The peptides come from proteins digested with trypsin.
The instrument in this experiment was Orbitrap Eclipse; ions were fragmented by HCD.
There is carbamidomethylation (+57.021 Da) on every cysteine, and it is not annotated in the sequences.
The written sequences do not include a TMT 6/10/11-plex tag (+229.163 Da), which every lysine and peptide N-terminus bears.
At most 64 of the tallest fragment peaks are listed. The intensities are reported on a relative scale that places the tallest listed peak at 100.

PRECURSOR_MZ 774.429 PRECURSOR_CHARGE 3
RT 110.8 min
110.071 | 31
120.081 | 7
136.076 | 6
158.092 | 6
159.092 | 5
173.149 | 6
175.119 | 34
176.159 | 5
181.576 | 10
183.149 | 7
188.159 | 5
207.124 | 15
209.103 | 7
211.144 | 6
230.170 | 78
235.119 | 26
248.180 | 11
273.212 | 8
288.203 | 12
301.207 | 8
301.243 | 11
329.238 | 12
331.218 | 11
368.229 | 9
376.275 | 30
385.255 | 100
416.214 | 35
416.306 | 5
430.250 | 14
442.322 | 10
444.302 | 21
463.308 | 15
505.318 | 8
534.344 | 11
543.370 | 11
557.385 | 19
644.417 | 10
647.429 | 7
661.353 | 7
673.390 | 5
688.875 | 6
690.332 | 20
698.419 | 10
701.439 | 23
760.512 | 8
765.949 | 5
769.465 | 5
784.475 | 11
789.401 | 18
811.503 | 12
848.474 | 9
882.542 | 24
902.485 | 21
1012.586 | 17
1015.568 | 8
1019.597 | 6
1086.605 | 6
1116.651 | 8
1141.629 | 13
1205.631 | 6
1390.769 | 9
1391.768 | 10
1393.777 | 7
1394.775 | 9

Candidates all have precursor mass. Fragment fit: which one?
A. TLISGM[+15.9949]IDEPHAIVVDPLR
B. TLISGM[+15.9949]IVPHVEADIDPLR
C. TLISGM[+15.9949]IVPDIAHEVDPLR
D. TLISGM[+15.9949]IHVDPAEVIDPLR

Chosen: A (TLISGM[+15.9949]IDEPHAIVVDPLR). The matched b and y ions number 15 for A, 9 for B, 9 for C and 9 for D.

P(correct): 99%
Labelled peaks:
- 110.071: imm(H)
- 158.092: y_1-NH3
- 175.119: y_1
- 183.149: internal PL-CO
- 207.124: internal PH-CO
- 209.103: internal HA
- 211.144: internal PL
- 230.170: tag ion
- 235.119: internal PH
- 288.203: y_2
- 331.218: b_1
- 368.229: y_3-NH3
- 385.255: y_3
- 416.306: a_2
- 444.302: b_2
- 557.385: b_3
- 644.417: b_4
- 698.419: y_6
- 701.439: b_5
- 784.475: b_6-CH4SO
- 811.503: y_7
- 848.474: b_6
- 882.542: y_8
- 1012.586: b_8-CH4SO
- 1019.597: y_9
- 1116.651: y_10
- 1141.629: b_9-CH4SO
- 1205.631: b_9